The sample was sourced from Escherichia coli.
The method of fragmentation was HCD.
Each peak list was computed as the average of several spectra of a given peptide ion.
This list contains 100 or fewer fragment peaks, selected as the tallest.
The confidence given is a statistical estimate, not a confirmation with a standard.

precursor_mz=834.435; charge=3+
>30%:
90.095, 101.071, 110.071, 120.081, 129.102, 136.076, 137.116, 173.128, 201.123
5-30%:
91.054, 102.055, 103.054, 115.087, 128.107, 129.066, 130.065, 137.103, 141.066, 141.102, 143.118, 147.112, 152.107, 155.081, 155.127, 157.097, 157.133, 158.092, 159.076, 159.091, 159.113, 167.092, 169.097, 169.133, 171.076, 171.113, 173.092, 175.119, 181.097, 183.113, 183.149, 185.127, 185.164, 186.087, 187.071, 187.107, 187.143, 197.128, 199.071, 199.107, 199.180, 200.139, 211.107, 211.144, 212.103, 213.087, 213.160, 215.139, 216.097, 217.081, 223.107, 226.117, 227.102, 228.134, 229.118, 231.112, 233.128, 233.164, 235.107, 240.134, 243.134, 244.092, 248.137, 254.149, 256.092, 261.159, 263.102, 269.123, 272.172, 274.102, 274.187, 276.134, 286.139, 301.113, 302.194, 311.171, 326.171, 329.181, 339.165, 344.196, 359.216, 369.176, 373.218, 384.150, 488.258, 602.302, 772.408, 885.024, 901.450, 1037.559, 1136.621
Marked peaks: immonium F 120.081, a2 173.128, immonium Q 101.071, b2 201.123, y1-H2O 137.116, b3 329.181, y7 772.408, y1 155.127, y9 1037.559, internal-DGT-H2O 256.092, y8 901.450, immonium E 102.055, internal-LDG 286.139, y3 359.216, b2-H2O 183.113, y4 488.258, y5 602.302, y10 1136.621, internal-NEG 301.113, internal-DGT 274.102, b3-H2O 311.171, y2 302.194
Likeliest peptide: SLQFLDGTQLDFVK[Label:13C(6)15N(2)]EGLNEGFK[Label:13C(6)15N(2)]
Confidence: almost certain
Chemical formula: C101[13C]12H173N23[15N]4O36; Calculated mass: 2500.2821 Da; Intensity explained: 35%; Bonds covered: 11 of 21; Protein: Iron-binding protein IscA (iscA, P0AAC8); Taxon: Escherichia coli; Order not fixed by the main ion series: S1-L2, F4-F12, G16-L17